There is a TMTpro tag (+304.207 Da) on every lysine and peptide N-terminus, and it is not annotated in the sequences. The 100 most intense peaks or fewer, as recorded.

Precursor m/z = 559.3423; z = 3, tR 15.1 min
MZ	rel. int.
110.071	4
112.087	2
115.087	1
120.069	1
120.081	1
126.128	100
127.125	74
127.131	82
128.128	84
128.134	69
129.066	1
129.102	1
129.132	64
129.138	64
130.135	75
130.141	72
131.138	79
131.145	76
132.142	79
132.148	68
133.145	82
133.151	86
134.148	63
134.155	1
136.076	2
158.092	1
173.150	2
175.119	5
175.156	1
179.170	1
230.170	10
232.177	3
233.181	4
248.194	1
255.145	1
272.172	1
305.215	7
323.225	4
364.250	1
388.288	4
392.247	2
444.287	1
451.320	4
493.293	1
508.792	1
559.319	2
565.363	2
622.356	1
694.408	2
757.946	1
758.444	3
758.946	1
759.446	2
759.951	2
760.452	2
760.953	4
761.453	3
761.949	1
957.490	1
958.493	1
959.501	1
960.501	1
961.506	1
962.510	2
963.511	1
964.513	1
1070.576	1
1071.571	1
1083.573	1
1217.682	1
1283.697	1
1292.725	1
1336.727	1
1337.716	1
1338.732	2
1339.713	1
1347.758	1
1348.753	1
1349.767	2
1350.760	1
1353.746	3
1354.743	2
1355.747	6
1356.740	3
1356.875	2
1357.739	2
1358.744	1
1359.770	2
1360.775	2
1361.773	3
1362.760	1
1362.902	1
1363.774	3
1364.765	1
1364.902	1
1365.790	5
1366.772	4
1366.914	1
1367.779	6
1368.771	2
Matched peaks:
451.320  y1
565.363  y2
694.408  y3
392.247  b1
493.293  b2
364.250  a1
305.215  cleaved tag
126.128  tag reporter
127.125  tag reporter
127.131  tag reporter
128.128  tag reporter
128.134  tag reporter
129.132  tag reporter
129.138  tag reporter
130.135  tag reporter
130.141  tag reporter
131.138  tag reporter
131.145  tag reporter
132.142  tag reporter
132.148  tag reporter
133.145  tag reporter
133.151  tag reporter
134.148  tag reporter
134.155  tag reporter
Top candidate: STGKENK, strong
Calculated mass: 1675.0086 Da
Error: -2.1 ppm
Backbone bonds with an ion: 5 of 6
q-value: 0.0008
Measured neutral mass: 1675.005 Da
Order taken from the database: G3-K4

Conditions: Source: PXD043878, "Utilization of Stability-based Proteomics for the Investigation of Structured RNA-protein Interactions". Origin (species): Homo sapiens. Experimental condition: strain: LNCaP; material: nuclear lysate. Cleaved with trypsin. Mass spectrometer Orbitrap Exploris 480, fragmentation HCD.